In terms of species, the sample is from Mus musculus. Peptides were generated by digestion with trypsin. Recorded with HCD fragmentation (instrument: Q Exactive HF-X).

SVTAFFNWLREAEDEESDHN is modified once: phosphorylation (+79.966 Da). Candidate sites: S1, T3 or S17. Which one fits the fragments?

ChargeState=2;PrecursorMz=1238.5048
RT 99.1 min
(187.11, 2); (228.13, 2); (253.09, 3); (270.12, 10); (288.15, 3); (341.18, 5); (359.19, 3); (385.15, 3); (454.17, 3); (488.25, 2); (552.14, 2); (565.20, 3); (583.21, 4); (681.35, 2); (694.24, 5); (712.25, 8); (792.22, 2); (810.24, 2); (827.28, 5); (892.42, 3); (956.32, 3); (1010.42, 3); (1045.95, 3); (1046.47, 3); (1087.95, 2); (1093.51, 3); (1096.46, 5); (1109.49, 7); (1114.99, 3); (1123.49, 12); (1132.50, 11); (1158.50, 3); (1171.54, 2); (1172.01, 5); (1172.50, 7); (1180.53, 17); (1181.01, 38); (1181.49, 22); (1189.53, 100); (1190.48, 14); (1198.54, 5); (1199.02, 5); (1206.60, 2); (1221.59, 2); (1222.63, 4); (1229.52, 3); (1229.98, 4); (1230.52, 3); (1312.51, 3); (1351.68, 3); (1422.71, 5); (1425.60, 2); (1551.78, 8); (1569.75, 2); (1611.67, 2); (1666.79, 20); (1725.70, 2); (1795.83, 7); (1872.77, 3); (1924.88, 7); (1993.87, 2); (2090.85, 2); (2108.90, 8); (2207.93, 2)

Assigned site S17: SVTAFFNWLREAEDEES[Phospho]DHN. Compatible with b13 at 1551.78, b14 at 1666.79 and b15 at 1795.83: S17. Not compatible: T3. The observation of b13 at 1551.78, b14 at 1666.79 and b15 at 1795.83 is consistent with S17 and inconsistent with S1.

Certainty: near certain
Marked peaks:
187.11: b2
253.09: y2-17
270.12: y2
288.15: b3
341.18: b4-18
359.19: b4
385.15: y3
454.17: y4-98
488.25: b5-18
552.14: y4
583.21: y5-98
712.25: y6-98
792.22: y6-18
810.24: y6
827.28: y7-98
956.32: y8-98
1010.42: y16-98(2+)
1045.95: y17-98(2+)
1096.46: y18-98(2+)
1123.49: b19-98(2+)
1172.50: b19(2+)
1189.53: parent-98(2+)
1222.63: b10
1229.52: parent-18(2+)
1229.98: parent-17(2+)
1312.51: y11-98
1351.68: b11
1422.71: b12
1425.60: y12-98
1551.78: b13
1611.67: y13-98
1666.79: b14
1725.70: y14-98
1795.83: b15
1872.77: y15-98
1924.88: b16
1993.87: b17-98
2090.85: y17-98
2108.90: b18-98